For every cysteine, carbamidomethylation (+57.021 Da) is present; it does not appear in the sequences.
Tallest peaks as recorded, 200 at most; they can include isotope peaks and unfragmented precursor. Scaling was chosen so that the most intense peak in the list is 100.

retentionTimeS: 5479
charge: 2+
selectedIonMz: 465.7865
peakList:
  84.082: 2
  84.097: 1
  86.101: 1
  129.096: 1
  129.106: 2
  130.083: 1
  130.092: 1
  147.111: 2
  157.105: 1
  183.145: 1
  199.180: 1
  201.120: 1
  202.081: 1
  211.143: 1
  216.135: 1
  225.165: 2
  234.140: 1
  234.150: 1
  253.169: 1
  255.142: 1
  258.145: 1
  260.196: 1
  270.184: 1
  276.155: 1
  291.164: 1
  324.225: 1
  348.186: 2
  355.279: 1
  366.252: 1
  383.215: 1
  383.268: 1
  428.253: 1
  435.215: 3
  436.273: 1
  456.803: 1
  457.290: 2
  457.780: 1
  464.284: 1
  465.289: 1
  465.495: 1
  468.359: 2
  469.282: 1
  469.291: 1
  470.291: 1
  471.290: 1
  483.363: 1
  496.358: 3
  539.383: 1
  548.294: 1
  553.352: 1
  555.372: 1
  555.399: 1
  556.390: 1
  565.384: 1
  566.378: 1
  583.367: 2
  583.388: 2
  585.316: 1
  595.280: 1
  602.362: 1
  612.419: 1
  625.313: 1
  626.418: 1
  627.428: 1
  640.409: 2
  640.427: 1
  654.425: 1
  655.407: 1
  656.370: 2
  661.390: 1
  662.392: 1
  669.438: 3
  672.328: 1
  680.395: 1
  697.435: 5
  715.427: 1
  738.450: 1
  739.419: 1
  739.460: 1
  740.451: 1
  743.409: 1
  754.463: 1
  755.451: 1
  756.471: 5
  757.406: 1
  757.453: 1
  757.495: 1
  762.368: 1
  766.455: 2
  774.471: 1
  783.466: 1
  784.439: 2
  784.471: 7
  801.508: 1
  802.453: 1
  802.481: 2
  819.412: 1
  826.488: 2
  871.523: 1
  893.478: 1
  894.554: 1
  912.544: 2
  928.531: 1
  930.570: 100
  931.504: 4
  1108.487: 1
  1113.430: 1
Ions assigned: 147.111 y(1), 234.140 y(2), 291.164 y(3), 348.186 y(4), 435.215 y(5), 548.294 y(6), 661.390 y(7), 774.471 y(8), 383.268 b(3), 496.358 b(4), 583.388 b(5), 640.409 b(6), 697.435 b(7), 784.471 b(8), 130.083 y(1)-NH3, 216.135 y(2)-H2O, 756.471 y(8)-H2O, 757.453 y(8)-NH3, 366.252 b(3)-NH3, 565.384 b(5)-H2O, 680.395 b(7)-NH3, 766.455 b(8)-H2O, 355.279 a(3), 468.359 a(4), 612.419 a(6), 669.438 a(7), 930.570 precursor
Best candidate: RIIISGGSK
Match confidence: 99%
Lower-ranked matches: -
Precursor error: -7.9 ppm | Cleavages seen: 8 of 8 | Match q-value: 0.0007 | Protein: Type IV secretion system protein CagE (cagE, Q48252) | Order taken from the database: none

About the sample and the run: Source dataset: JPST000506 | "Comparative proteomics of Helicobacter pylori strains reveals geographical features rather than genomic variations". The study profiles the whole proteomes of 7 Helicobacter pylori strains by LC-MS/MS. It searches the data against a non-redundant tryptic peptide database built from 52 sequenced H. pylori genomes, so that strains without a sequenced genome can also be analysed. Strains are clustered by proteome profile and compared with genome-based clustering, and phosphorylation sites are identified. Proteins were cut into peptides with trypsin.